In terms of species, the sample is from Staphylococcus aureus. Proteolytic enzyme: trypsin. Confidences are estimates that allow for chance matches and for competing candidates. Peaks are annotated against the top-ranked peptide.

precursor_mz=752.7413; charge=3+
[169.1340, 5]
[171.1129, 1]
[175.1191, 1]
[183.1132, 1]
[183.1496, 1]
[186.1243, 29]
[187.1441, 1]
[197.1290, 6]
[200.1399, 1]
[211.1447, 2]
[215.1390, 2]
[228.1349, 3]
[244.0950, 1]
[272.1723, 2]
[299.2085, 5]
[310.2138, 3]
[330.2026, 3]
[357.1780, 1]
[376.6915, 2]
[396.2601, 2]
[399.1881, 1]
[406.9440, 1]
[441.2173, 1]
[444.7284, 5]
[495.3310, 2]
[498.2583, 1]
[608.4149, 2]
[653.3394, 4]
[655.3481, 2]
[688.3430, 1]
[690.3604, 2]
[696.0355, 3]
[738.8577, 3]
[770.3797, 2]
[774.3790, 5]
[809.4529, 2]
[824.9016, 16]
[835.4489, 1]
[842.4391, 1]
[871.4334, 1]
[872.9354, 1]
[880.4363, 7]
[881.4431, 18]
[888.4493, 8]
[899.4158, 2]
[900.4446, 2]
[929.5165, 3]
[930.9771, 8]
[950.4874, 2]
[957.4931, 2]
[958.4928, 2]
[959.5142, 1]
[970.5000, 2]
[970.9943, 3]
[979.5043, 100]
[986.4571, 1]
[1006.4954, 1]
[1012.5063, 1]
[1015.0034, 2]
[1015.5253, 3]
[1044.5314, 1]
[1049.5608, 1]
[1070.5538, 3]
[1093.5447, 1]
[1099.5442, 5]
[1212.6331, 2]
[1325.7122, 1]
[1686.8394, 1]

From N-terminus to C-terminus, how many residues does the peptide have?
Peptide length = 20 residues.

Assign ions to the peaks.
175.1191 is y1; 272.1723 is y2; 888.4493 is y7; 444.7284 is y7++; 738.8577 is y12++; 774.3790 is y13++; 824.9016 is y14++; 881.4431 is y15++; 930.9771 is y16++; 979.5043 is y17++; 653.3394 is y17+++; 696.0355 is y18+++; 171.1129 is b2; 299.2085 is b3; 396.2601 is b4; 495.3310 is b5; 608.4149 is b6; 986.4571 is y8-NH3; 1099.5442 is y9-NH3; 872.9354 is y15-NH3++; 970.5000 is y17-H2O++; 970.9943 is y17-NH3++; 169.1340 is internal PV-CO; 186.1243 is internal GK; 187.1441 is internal IT-CO; 197.1290 is internal PV; 215.1390 is internal IT; 310.2138 is internal PVI

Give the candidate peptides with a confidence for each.
LGKPVITATQMLDSMQRNPR, 0.90